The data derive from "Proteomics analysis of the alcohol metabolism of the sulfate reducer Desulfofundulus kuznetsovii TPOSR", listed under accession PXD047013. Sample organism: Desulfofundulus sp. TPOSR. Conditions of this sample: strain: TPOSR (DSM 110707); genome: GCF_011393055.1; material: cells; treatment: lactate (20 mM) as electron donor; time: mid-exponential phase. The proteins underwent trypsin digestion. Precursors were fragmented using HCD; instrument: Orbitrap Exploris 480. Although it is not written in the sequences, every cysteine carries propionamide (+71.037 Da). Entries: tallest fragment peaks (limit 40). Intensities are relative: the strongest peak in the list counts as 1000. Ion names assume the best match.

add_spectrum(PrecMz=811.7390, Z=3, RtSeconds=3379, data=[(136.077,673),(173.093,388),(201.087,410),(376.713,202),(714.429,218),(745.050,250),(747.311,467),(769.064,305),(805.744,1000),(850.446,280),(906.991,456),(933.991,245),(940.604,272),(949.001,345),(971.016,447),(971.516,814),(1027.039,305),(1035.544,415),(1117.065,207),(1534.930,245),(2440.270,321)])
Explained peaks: 714.429 [y6], 940.604 [y8 +IL], 850.446 [y15²⁺], 906.991 [y16²⁺ +I], 971.016 [y18²⁺ +GA], 1035.544 [y19²⁺ +E], 1117.065 [y20²⁺ +Y], 745.050 [y20³⁺], 201.087 [b2 +EA], 933.991 [y17-NH3²⁺], 1027.039 [y19-NH3²⁺], 173.093 [a2], 805.744 [prec-H2O³⁺], 136.077 [imm(Y)], 971.516 [y18²⁺+i]
Top hit: EAYEGAITAVSYAEILLNQAIR with a calcium ion in place of two protons (+37.947 Da); the site is not settled
Confidence: 40%
Lower-ranked matches: something else (prob. 60%)
Observed mass: 2432.195 Da